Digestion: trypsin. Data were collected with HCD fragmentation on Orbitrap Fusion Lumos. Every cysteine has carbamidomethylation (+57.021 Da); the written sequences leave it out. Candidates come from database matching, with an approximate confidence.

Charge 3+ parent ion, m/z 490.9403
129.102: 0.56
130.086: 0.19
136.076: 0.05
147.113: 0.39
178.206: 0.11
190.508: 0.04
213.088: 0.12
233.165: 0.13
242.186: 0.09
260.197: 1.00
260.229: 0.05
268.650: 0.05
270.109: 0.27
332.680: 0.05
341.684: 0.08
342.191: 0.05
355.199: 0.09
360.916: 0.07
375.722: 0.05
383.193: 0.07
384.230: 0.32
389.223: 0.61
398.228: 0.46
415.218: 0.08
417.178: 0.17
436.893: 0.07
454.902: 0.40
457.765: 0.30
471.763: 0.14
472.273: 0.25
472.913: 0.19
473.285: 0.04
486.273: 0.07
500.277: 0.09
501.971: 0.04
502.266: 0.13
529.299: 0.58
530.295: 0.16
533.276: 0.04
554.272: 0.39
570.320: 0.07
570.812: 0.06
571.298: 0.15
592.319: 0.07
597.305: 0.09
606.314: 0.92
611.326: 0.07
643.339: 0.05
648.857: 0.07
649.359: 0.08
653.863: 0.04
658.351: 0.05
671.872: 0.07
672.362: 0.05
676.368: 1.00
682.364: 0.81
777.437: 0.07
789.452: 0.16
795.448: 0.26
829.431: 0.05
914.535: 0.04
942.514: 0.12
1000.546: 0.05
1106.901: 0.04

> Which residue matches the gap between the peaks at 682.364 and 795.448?
They sit 113.084 apart, and that matches leucine or isoleucine (L/I) (residue mass 113.084).

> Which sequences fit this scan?
AGPRGDKLFGPDLK - secure

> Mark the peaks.
147.113 -> y1, 260.197 -> y2, 472.273 -> y4, 529.299 -> y5, 676.368 -> y6, 789.452 -> y7, 671.872 -> y12 2+, 554.272 -> b6, 682.364 -> b7, 341.684 -> b7 2+, 795.448 -> b8, 398.228 -> b8 2+, 942.514 -> b9, 471.763 -> b9 2+, 500.277 -> b10 2+, 606.314 -> b12 2+, 129.102 -> y1-H2O, 130.086 -> y1-NH3, 242.186 -> y2-H2O, 658.351 -> y6-H2O, 332.680 -> b7-H2O 2+, 777.437 -> b8-H2O, 389.223 -> b8-H2O 2+, 597.305 -> b12-H2O 2+, 213.088 -> int. PD, 270.109 -> int. GPD, 383.193 -> int. GPDL, 417.178 -> int. FGPD

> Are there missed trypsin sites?
Uncut after R4 and K7; total 2.